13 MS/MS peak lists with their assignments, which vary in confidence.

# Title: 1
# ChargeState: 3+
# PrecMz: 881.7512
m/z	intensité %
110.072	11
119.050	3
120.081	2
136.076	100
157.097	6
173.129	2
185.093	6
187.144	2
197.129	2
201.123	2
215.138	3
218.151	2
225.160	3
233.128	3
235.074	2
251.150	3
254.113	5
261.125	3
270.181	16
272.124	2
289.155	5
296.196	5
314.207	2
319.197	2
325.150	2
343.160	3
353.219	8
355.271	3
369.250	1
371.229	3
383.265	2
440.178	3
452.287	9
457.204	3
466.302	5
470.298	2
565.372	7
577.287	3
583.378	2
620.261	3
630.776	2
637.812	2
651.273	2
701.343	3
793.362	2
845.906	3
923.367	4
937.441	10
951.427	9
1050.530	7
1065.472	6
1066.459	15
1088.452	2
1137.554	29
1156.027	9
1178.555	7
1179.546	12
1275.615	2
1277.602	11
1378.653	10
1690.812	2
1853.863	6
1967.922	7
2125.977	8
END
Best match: GIYPSSANYSTDLHSLGQYVQ(+0.98)EGR, less likely; or GIYPSSANYSTDLHSLGQ(+0.98)YVQEGR, less likely
Localization is not certain.
Peak assignments (first sequence): y8 = 937.441; y9 = 1050.530; y10 = 1137.554; y11 2+ = 637.812; y15 = 1690.812; y15 2+ = 845.906; y16 = 1853.863; y17 = 1967.922; y19 = 2125.977; internal-PS-CO = 157.097; internal-SL-CO = 173.129; internal-PS = 185.093; internal-SL = 201.123; internal-YP-CO = 233.128; internal-LH = 251.150; internal-PSS-H2O = 254.113; internal-YP = 261.125; internal-PSS = 272.124; internal-PSSA = 343.160; internal-PSSAN = 457.204; imm. H = 110.072; imm. Y = 136.076

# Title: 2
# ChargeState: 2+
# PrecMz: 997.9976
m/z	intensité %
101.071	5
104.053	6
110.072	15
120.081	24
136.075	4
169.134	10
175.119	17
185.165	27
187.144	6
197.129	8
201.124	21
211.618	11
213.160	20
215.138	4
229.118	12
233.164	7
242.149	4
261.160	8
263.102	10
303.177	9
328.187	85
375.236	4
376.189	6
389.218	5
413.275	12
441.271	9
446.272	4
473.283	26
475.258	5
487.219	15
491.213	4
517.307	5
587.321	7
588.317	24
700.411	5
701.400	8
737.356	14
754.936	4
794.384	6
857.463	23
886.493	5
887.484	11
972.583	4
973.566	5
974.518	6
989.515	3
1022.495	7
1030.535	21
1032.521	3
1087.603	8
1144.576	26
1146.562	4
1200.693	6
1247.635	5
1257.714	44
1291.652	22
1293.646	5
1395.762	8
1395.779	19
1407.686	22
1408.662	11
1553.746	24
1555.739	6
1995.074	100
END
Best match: IVDIFDFNGSWINGLQR isolated at M+1, less likely
Peak assignments: y1 = 175.119; y2 = 303.177; y4 = 473.283; y5 = 587.321; y6 = 700.411; y7 = 886.493; y9 = 1030.535; y10 = 1144.576; y11 = 1291.652; y13 = 1553.746; b2 = 213.160; b3 = 328.187; b4 = 441.271; b12 = 1407.686; a2 = 185.165; a4 = 413.275; internal-DIF = 376.189; internal-VDIF = 475.258; internal-DIFD = 491.213; imm. Q = 101.071; imm. F = 120.081

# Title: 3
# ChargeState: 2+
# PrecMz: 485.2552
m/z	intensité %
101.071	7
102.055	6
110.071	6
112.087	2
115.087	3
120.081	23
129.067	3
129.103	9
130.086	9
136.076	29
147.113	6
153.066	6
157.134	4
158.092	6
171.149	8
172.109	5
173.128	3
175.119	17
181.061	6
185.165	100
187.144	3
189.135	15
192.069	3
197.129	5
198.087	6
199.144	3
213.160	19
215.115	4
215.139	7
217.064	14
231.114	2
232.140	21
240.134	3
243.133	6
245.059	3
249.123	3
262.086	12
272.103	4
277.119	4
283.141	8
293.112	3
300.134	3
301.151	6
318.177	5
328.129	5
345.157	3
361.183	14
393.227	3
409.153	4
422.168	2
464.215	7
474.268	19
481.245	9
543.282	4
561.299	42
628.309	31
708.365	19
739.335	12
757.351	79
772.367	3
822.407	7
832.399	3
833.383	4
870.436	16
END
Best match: VIEFYE(+14.02)R, more likely than not; or VIEFYER(+14.02), less likely
Localization is not certain.
Taxon: Bacillus subtilis
Peak assignments (first sequence): y1 = 175.119; y2 = 318.177; y3 = 481.245; y4 = 628.309; y5 = 757.351; y6 = 870.436; b2 = 213.160; y1-NH3 = 158.092; y2-NH3 = 301.151; y3-NH3 = 464.215; y5-H2O = 739.335; a2 = 185.165; internal-IE-CO = 215.139; internal-IE = 243.133; internal-EF-CO = 249.123; internal-EF = 277.119; imm. E = 102.055; imm. R-NH3 = 112.087; imm. F = 120.081; imm. Y = 136.076

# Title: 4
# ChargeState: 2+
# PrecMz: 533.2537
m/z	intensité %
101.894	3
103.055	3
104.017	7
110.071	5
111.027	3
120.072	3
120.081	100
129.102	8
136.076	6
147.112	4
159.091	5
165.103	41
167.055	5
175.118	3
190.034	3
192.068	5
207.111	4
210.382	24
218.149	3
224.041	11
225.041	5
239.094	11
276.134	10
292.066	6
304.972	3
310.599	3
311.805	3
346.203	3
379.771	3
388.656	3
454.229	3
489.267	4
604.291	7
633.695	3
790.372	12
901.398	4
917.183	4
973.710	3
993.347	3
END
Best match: FQWDE(+14.02)QAK, highly likely
Taxon: Bacillus subtilis
Order taken from the database: F1-Q2
Peak assignments: y1 = 147.112; y2 = 218.149; y3 = 346.203; y4 = 489.267; y5 = 604.291; y6 = 790.372; b2 = 276.134; y1-H2O = 129.102; imm. F = 120.081; imm. W = 159.091

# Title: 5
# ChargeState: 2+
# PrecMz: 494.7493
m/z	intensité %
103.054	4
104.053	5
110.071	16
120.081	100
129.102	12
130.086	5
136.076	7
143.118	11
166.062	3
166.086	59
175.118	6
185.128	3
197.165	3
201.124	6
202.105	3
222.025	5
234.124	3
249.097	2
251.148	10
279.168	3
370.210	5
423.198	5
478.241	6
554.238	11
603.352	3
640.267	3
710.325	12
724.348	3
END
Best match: GVEHMVGLF, almost certain
Taxon: Bacillus subtilis
Specificity: one end was not made by the enzyme
Order taken from the database: G1-H4, V6-G7
Peak assignments: y1 = 166.086; y2 = 279.168; b4 = 423.198; b5 = 554.238; b7 = 710.325; a2 = 129.102; imm. M = 104.053; imm. H = 110.071; imm. F = 120.081

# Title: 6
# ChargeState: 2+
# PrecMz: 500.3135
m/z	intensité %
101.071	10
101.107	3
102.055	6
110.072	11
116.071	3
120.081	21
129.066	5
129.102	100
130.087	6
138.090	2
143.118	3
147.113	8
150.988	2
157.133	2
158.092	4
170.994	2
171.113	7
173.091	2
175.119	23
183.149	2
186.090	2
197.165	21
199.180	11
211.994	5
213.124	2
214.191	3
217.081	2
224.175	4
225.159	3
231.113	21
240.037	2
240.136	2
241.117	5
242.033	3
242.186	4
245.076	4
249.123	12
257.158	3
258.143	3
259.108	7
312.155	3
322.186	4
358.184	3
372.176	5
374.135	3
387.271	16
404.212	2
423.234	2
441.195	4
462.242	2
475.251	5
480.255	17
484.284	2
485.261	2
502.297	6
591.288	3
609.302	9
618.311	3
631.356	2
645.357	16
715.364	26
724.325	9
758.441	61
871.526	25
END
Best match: KIIE(+14.02)DLVR, highly likely
Taxon: Bacillus subtilis
Order taken from the database: L6-V7
Peak assignments: y1 = 175.119; y3 = 387.271; y4 = 502.297; y5 = 645.357; y6 = 758.441; y7 = 871.526; b2 = 242.186; y1-NH3 = 158.092; y2-NH3 = 257.158; y4-H2O = 484.284; b2-H2O = 224.175; b2-NH3 = 225.159; a1 = 101.107; a2 = 214.191; internal-IE(+14.02)D = 372.176; internal-IIE(+14.02)D = 485.261

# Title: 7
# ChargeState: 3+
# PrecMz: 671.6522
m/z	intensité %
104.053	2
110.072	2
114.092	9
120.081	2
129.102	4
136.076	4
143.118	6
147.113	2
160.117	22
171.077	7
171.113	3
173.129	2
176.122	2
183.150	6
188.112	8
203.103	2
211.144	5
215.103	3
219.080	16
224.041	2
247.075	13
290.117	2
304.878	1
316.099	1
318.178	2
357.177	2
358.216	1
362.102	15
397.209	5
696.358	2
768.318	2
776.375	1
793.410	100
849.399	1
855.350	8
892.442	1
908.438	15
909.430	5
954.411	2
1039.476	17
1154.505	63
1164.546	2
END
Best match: GILGYSEEPLVSGDYN(+0.98)GNK, more likely than not
Peak assignments: y1 = 147.113; y3 = 318.178; y7 = 768.318; y8 = 855.350; y9 = 954.411; y11 = 1164.546; b2 = 171.113; b8 = 849.399; y1-H2O = 129.102; a2 = 143.118; imm. Y = 136.076

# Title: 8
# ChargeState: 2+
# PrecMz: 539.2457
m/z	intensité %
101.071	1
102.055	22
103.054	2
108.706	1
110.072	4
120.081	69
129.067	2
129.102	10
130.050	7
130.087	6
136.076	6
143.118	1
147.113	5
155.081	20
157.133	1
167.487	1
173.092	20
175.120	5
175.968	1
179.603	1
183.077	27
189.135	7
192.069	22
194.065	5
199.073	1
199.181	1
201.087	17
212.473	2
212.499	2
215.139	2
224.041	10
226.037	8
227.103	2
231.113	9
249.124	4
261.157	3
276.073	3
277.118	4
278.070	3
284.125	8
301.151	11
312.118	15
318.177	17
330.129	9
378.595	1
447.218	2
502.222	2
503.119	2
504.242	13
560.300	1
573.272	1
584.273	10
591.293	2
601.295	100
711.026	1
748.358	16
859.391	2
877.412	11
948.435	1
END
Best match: EAEFPGEE(+14.02)R, more likely than not; or EAEFPGEER(+14.02), less likely
Localization is not certain.
Taxon: Bacillus subtilis
Peak assignments (first sequence): y1 = 175.120; y2 = 318.177; y3 = 447.218; y4 = 504.242; y5 = 601.295; y5 2+ = 301.151; y6 = 748.358; y7 = 877.412; y8 = 948.435; b2 = 201.087; b3 = 330.129; y5-NH3 = 584.273; y7-H2O = 859.391; b2-H2O = 183.077; b3-H2O = 312.118; a1 = 102.055; a2 = 173.092; internal-PG = 155.081; internal-EF-CO = 249.124; internal-EF = 277.118; internal-PGE = 284.125; imm. F = 120.081

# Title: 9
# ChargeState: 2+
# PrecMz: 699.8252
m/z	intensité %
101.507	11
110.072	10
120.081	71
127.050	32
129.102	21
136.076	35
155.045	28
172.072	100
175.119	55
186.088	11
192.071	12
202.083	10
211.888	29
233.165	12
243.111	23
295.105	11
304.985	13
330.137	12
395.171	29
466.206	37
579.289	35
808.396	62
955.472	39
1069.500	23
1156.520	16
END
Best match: GNASNFTQLAGM(+31.99)R, highly likely
Taxon: Bacillus subtilis
Order taken from the database: G1-N2, T7-Q8, G11-M12
Peak assignments: y1 = 175.119; y3 = 395.171; y4 = 466.206; y5 = 579.289; y7 = 808.396; y8 = 955.472; y9 = 1069.500; y10 = 1156.520; b2 = 172.072; b3 = 243.111; b4 = 330.137; b2-NH3 = 155.045; internal-NA = 186.088; internal-SN = 202.083; imm. F = 120.081

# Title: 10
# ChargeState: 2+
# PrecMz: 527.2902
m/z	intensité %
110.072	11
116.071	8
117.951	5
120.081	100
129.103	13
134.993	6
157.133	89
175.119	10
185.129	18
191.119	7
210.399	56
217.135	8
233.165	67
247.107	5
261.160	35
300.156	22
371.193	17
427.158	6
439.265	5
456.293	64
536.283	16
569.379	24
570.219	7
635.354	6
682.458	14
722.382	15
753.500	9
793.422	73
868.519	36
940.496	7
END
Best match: LFASVFAE(+14.02)R, highly likely
Taxon: Bacillus subtilis
Order taken from the database: F6-E8
Peak assignments: y1 = 175.119; y4 = 536.283; y5 = 635.354; y6 = 722.382; y7 = 793.422; y8 = 940.496; b2 = 261.160; a2 = 233.165; imm. F = 120.081

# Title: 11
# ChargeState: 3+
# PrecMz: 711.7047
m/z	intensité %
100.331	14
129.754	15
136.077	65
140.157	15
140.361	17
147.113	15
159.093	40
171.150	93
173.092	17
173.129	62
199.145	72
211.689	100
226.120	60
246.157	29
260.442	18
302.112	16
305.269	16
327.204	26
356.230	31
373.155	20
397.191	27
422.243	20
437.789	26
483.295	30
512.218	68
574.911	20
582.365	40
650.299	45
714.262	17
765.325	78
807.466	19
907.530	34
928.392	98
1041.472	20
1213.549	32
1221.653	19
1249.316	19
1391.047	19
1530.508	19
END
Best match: VVAGVGVPQITAIYDCATEAR, highly likely
Taxon: Bacillus subtilis
Peak assignments: y2 = 246.157; y6 = 650.299; y7 = 765.325; y8 = 928.392; y9 = 1041.472; y11 = 1213.549; b2 = 199.145; b4 = 327.204; b6 = 483.295; b7 = 582.365; b9 = 807.466; a2 = 171.150; internal-TA = 173.092; internal-PQ = 226.120; imm. Y = 136.077

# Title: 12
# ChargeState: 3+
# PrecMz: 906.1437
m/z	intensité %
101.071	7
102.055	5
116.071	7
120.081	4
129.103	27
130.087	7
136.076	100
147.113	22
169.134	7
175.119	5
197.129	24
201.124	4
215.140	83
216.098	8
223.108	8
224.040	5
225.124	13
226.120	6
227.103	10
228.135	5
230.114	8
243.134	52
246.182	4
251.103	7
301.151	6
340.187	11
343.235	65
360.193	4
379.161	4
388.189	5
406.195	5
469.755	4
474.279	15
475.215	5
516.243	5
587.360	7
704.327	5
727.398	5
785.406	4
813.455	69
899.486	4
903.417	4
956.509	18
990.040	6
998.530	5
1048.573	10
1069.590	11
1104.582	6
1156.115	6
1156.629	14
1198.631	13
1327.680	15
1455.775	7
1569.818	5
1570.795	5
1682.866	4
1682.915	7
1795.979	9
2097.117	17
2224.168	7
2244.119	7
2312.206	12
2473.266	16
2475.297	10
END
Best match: ELYSQTQAILNKEEIE(+14.02)PEIMPVK, highly likely
Taxon: Bacillus subtilis
Order taken from the database: E1-L2, T6-A8, P17-E18
Peak assignments: y1 = 147.113; y2 = 246.182; y3 = 343.235; y4 = 474.279; y5 = 587.360; y7 = 813.455; y8 = 956.509; y9 = 1069.590; y10 = 1198.631; y11 = 1327.680; y12 = 1455.775; y13 = 1569.818; y13 2+ = 785.406; y14 = 1682.915; y15 = 1795.979; y18 2+ = 1048.573; y19 = 2224.168; y20 2+ = 1156.115; b2 = 243.134; b3 = 406.195; y1-H2O = 129.103; y1-NH3 = 130.087; y8-H2O 2+ = 469.755; b2-H2O = 225.124; b3-H2O = 388.189; b4-H2O = 475.215; b6-H2O = 704.327; b8-H2O = 903.417; a1 = 102.055; a2 = 215.140; internal-PV-CO = 169.134; internal-PV = 197.129; internal-SQ = 216.098; internal-YS-CO = 223.108; internal-PE = 227.103; internal-LN = 228.135; internal-QT = 230.114; internal-YS = 251.103; internal-TQA = 301.151; internal-PEI = 340.187; internal-YSQ = 379.161; imm. Q = 101.071; imm. Y = 136.076

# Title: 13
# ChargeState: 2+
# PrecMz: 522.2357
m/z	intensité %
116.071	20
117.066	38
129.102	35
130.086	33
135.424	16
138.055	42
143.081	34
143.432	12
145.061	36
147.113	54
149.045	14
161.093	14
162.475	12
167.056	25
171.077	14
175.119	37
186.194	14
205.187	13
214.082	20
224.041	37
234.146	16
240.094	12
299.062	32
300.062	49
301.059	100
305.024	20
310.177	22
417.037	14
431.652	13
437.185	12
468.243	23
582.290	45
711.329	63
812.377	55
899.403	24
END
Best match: GSSTENSAYK, almost certain
Taxon: Bacillus subtilis
Specificity: one end was not made by the enzyme
Order taken from the database: G1-S2, S7-A8
Peak assignments: y1 = 147.113; y2 = 310.177; y4 = 468.243; y5 = 582.290; y6 = 711.329; y7 = 812.377; y8 = 899.403; b2 = 145.061; y1-H2O = 129.102; y1-NH3 = 130.086; b3-H2O = 214.082; a2 = 117.066

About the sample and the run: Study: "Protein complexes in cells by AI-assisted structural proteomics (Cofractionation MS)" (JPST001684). Source species: Bacillus subtilis subsp. subtilis str. 168. Proteins were cut into peptides with trypsin. Instrument: Q Exactive.